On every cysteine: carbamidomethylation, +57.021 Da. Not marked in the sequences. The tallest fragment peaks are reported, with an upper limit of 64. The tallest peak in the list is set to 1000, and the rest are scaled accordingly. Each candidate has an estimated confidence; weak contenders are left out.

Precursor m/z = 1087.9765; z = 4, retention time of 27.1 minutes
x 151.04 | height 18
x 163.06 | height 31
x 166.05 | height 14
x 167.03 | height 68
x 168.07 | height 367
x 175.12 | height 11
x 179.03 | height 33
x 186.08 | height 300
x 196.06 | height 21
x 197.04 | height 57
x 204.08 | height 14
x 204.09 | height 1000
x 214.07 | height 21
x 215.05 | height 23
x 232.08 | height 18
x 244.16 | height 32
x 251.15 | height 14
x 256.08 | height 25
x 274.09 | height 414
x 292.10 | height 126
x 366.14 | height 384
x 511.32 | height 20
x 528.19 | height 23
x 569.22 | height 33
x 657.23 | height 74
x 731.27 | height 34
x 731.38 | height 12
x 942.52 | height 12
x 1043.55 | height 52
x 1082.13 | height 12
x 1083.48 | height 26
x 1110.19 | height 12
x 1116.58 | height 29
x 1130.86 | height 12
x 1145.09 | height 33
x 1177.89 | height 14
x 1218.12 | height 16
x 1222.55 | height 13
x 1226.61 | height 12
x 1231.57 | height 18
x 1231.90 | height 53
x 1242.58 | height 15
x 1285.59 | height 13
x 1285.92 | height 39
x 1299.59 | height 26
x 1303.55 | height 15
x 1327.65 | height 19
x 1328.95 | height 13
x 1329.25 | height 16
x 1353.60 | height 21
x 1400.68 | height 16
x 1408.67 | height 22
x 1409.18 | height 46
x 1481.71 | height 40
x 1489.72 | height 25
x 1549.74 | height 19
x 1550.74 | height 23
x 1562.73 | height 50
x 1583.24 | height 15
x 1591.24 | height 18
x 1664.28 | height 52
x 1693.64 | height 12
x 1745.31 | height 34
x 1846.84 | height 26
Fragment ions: nothing assigned
Candidate: none found
Observed mass: 4347.877 Da

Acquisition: The protease used was trypsin. The fragments were produced by HCD.